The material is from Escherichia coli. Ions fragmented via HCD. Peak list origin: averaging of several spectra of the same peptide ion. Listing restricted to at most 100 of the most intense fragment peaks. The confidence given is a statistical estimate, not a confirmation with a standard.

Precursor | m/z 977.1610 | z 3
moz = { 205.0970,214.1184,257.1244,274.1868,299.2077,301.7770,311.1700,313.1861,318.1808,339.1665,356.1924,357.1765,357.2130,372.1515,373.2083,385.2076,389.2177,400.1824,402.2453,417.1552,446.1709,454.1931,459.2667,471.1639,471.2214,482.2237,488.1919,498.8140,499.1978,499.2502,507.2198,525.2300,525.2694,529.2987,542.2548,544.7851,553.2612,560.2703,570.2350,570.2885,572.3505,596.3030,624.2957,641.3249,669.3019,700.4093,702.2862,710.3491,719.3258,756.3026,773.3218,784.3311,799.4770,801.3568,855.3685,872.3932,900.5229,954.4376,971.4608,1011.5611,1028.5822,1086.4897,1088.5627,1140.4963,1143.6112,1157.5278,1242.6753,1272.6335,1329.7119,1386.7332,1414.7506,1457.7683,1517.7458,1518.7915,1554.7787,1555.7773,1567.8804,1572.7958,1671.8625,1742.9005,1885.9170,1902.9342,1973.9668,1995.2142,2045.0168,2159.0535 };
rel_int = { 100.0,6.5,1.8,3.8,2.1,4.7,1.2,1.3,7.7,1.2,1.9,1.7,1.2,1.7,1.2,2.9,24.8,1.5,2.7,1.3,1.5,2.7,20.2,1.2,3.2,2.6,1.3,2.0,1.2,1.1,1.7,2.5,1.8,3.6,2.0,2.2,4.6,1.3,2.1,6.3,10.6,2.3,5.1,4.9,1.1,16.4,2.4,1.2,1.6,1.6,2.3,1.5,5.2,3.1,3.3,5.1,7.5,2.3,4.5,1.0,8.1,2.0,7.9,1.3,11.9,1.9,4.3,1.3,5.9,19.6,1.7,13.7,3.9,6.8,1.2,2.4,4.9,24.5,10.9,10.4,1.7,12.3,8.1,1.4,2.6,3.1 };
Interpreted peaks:
- 385.21: b4
- 499.25: b5 +N
- 570.29: b6 +A
- 641.32: b7 +A
- 801.36: b8 +C[+57.0215]
- 872.39: b9 +A
- 971.46: b10 +V
- 1086.49: b11 +D
- 1157.53: b12 +A
- 482.22: b5-NH3
- 553.26: b6-NH3
- 624.30: b7-NH3
- 784.33: b8-NH3
- 855.37: b9-NH3
- 954.44: b10-NH3
- 1140.50: b12-NH3
- 357.21: a4
Best match: GEVVNAAC[+57.0215]AVDAGSVDQTVQLGQVRTATL, 90%
Modified residues: carbamidomethylation on C8
Formula: C121H205N37O45S
Theoretical neutral mass: 2928.4611 Da
Bonds covered: 9 of 28